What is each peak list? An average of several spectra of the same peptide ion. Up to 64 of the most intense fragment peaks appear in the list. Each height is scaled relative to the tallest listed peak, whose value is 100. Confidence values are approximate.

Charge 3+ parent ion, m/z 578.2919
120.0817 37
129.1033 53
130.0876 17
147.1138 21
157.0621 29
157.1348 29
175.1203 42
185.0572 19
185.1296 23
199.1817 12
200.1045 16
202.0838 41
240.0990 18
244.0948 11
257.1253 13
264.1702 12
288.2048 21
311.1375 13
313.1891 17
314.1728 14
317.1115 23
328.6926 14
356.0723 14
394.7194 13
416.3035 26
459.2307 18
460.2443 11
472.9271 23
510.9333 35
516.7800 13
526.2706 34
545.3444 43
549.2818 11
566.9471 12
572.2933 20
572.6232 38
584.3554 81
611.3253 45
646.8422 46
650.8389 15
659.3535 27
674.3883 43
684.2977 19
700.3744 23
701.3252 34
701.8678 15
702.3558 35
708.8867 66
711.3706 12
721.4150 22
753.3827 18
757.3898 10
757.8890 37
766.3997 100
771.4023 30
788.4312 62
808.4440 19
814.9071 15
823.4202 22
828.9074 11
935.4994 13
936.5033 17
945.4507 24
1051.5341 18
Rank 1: SNDVREPFNEEKLR (99%)
Modifications: none
Chemical formula: C73H117N23O26
Calculated monoisotopic mass: 1731.8540 Da
Bonds covered: 12 of 13
Source protein: Transcriptional repressor NrdR (nrdR, P0A8D0)
Residues: 54-67
Species: Escherichia coli
Stretches of unproven order: R5-E6
Annotation: 766.3997 = y12++, 708.8867 = y11++, 788.4312 = y6, 545.3444 = y4, 674.3883 = y5, 175.1203 = y1, 202.0838 = b2, 572.6232 = p-NH3+++, 757.8890 = y12-NH3++, 120.0817 = imm. F, 701.3252 = b6, 771.4023 = y6-NH3, 659.3535 = y10++, 416.3035 = y3, 945.4507 = b8, 700.3744 = y11-NH3++, 317.1115 = b3, 472.9271 = y11+++, 823.4202 = y13++, 288.2048 = y2, 684.2977 = b6-NH3, 185.0572 = b2-NH3, 814.9071 = y13-NH3++, 650.8389 = y10-NH3++, 328.6926 = y5-H2O++, 935.4994 = y7, 516.7800 = y8++, 394.7194 = y6++, 264.1702 = y4-H2O++, 244.0948 = internal-NE, 549.2818 = y13+++, 757.3898 = y12-H2O++

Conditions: Species sampled: Escherichia coli. The technique used to fragment the peptides was HCD.